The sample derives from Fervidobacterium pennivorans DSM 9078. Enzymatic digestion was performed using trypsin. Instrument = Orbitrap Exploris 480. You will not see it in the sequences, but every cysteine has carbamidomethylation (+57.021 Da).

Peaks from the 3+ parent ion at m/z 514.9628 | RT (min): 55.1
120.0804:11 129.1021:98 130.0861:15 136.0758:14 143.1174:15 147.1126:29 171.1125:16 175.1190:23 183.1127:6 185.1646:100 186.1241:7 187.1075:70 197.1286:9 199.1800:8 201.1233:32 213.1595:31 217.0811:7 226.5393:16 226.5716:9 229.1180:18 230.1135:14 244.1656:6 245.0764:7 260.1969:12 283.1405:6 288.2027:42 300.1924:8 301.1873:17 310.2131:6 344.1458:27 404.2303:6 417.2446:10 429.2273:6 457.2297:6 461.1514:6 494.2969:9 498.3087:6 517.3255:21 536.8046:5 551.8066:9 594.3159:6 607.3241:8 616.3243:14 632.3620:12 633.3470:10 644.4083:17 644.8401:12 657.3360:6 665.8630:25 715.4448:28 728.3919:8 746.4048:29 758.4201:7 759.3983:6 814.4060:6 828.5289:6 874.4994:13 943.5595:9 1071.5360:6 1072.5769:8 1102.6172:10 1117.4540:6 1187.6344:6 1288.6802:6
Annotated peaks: 147.1126 y1 +K | 260.1969 y2 +I | 632.3620 y6 | 746.4048 y7 +N | 874.4994 y8 +K | 494.2969 y9^2+ +L | 1102.6172 y10 +D | 551.8066 y10^2+ | 616.3243 y11^2+ +E | 665.8630 y12^2+ +V | 213.1595 b2 +VI | 129.1021 y1-H2O | 130.0861 y1-NH3 | 728.3919 y7-H2O | 607.3241 y11-H2O^2+ | 633.3470 b12-H2O^2+ | 185.1646 a2 | 344.1458 internal VED | 457.2297 internal IVED
Putative peptide: VIVEDLKNN(deam)GSLIK
Estimated confidence: 0.98
Competing matches: none found
Modifications: deamidation on N9
Formula: C68H119N17O23
Theoretical neutral mass: 1541.8665 Da
Explained intensity: 45%
Backbone bonds with an ion: 9 of 13
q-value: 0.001
Protein's organism: Fervidobacterium pennivorans
Order taken from the database: V1-I2, N9-L12